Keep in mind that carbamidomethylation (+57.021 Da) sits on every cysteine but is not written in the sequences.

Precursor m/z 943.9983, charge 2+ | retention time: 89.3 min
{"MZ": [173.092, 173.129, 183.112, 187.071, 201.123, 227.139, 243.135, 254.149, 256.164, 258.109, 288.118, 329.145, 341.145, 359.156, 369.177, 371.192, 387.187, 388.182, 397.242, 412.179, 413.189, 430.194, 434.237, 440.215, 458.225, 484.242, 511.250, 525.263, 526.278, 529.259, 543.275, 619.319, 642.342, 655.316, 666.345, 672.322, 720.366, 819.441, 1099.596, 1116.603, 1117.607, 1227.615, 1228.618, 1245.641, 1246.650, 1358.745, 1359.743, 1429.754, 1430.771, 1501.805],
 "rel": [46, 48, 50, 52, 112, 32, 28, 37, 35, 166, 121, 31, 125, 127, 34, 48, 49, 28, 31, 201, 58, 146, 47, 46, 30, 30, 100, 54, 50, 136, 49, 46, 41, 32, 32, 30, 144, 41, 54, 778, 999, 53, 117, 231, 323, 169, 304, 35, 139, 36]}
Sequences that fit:
1) VTADAALEPSLVTNATWK: 0.99
PTMs: none; Chemical formula: C84H135N21O28; Intensity explained: 77%; Cleavages seen: 10 of 17; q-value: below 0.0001; Protein match: SipW-cognate class signal peptide (F6W70_03310, A0AAD3X375); Residues: 182-199; Neutral mass: 1885.982 Da; Stretches of unproven order: V1-T2, A3-D4, P9-L11, N14-A15, T16-K18
Labelled peaks: 173.092 -> internal-TA, 173.129 -> a2, 183.112 -> b2-H2O, 187.071 -> internal-AD, 201.123 -> b2, 243.135 -> internal-LE, 254.149 -> b3-H2O, 256.164 -> internal-AAL, 258.109 -> internal-ADA, 288.118 -> internal-TAD, 329.145 -> internal-ADAA, 359.156 -> internal-TADA, 369.177 -> b4-H2O, 371.192 -> internal-DAAL, 387.187 -> b4, 388.182 -> internal-TNAT, 397.242 -> internal-PSLV, 434.237 -> y3, 440.215 -> b5-H2O, 458.225 -> b5, 511.250 -> b6-H2O, 529.259 -> b6, 619.319 -> y5, 642.342 -> b7, 720.366 -> y6, 819.441 -> y7, 1099.596 -> y10-NH3, 1116.603 -> y10, 1117.607 -> y10 13C, 1227.615 -> y11-H2O, 1228.618 -> y11-NH3, 1245.641 -> y11, 1246.650 -> y11 13C, 1358.745 -> y12, 1429.754 -> y13

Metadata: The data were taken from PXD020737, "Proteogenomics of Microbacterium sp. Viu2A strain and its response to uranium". Source organism: Microbacterium sp. The sample: strain: Viu2A. Proteolysis was carried out with trypsin. Recorded on Q Exactive HF.